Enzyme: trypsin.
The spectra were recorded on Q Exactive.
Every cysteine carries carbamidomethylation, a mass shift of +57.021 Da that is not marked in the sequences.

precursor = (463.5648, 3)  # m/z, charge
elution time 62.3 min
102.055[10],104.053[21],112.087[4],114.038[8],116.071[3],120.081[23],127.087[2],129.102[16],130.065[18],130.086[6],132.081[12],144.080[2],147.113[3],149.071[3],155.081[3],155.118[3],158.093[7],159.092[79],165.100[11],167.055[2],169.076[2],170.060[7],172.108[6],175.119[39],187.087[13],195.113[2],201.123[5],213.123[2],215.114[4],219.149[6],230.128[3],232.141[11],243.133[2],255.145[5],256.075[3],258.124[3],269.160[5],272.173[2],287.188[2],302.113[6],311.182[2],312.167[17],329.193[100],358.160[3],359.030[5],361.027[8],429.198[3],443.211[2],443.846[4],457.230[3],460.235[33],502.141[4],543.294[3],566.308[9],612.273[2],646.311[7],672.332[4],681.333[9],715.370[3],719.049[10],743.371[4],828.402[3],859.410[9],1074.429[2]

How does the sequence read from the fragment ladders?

Precursor m/z 463.5648 at 3+ works out to 1387.673 Da neutral mass.

y ladder (C-terminus first), start = water + proton (19.018):
y1 175.119: +156.101 = R
y2 232.141: +57.022 = G
y3 329.193: +97.052 = P
y4 460.235: +131.042 = M
y5 646.311: +186.076 = W
Last y ion to MH+: 742.37 = an unassigned stretch

Stepping through the b ions from the N-terminus, beginning from a proton (1.007):
b ion 543.294: +542.287 = an unassigned stretch
b ion 672.332: +129.038 = E
b ion 743.371: +71.039 = A

What the steps support is [gap 542.287]EAWMPGR; they leave the rest open.

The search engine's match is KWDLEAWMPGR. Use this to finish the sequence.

Gap 542.287 -> KWDL (542.285)
The whole peptide comes to 1387.671 Da, against 1387.673 measured.

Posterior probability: 0.99
Peak identities:
- 102.055: imm E
- 104.053: imm M
- 112.087: imm R-NH3
- 127.087: internal PG-CO
- 155.081: internal PG
- 158.093: b2++
- 159.092: imm W
- 165.100: y3++
- 175.119: y1
- 215.114: y2-NH3
- 230.128: internal AW-CO
- 232.141: y2
- 243.133: internal LE
- 258.124: internal AW
- 287.188: a2
- 302.113: internal WD
- 311.182: y3-H2O
- 312.167: y3-NH3
- 329.193: y3
- 358.160: internal DLE
- 429.198: internal DLEA
- 443.211: y4-NH3
- 460.235: y4
- 543.294: b4
- 646.311: y5
- 672.332: b5
- 743.371: b6